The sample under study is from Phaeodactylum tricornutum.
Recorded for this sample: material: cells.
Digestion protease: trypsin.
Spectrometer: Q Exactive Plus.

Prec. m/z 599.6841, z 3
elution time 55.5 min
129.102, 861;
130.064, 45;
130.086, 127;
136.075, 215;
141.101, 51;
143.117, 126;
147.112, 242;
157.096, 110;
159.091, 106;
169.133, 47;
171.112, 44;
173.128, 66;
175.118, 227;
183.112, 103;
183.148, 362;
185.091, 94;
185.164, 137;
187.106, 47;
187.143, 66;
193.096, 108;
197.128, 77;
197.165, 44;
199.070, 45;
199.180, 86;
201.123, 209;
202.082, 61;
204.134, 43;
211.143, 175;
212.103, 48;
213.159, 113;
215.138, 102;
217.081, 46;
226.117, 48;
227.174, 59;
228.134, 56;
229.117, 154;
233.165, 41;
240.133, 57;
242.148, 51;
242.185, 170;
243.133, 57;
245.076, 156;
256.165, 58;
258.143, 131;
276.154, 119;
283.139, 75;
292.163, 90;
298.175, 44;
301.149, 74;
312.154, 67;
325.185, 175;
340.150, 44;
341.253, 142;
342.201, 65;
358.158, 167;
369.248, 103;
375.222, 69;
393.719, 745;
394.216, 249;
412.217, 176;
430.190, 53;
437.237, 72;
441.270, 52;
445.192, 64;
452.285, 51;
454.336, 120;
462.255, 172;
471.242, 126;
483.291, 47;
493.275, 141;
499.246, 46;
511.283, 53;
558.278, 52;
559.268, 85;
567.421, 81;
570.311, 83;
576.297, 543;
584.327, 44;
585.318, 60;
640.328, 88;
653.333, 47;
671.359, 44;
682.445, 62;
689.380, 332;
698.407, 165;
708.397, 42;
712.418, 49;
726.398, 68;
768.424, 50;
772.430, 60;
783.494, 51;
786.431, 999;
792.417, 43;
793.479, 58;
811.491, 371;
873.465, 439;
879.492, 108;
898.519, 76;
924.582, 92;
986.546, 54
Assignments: y1 +K at 147.112, y2 +E at 276.154, y3 +V at 375.222, y4 +S at 462.255, y5 +N at 576.297, y6 +I at 689.380, y7 +P at 786.431, y7²⁺ at 393.719, y8 +S at 873.465, y8²⁺ at 437.237, y9 +L at 986.546, b2 +LK at 242.185, b3 +V at 341.253, b4 +I at 454.336, b5 +L at 567.421, b6 +D at 682.445, b7 +E at 811.491, b8 +L at 924.582, y1-H2O at 129.102, y1-NH3 at 130.086, y2-H2O at 258.143, y5-NH3 at 559.268, y7-H2O at 768.424, b7-H2O at 793.479, a7 at 783.494, int(SP-CO) at 157.096, int(LS-CO) at 173.128, int(LS-H2O) at 183.112, int(PI-CO) at 183.148, int(SP) at 185.091, int(VI-CO) at 185.164, int(SV) at 187.106, int(IL-CO) at 199.180, int(LS) at 201.123, int(NS) at 202.082, int(PI) at 211.143, int(VI) at 213.159, int(EL-CO) at 215.138, int(DE-CO) at 217.081, int(IL) at 227.174, int(IN) at 228.134, int(LD) at 229.117, int(EL) at 243.133, int(DE) at 245.076, int(NSV-H2O) at 283.139, int(LSP) at 298.175, int(NSV) at 301.149, int(PIN) at 325.185, int(LDE-H2O) at 340.150, int(ILD) at 342.201, int(LDE) at 358.158, int(SPIN) at 412.217, int(NSVE) at 430.190, int(VILD) at 441.270, int(DELS) at 445.192, int(ILDE) at 471.242, int(PINSV) at 511.283, int(PINSVE) at 640.328
Peptide: LKVILDELSPINSVEK [0.99]
Elemental formula: C81H141N19O26 | Error: +0.5 ppm | Intensity explained: 75% | Bond coverage: 14 of 15 | Protein's organism: Phaeodactylum tricornutum | Measured neutral mass: 1796.030 Da | Order not fixed by the main ion series: L1-K2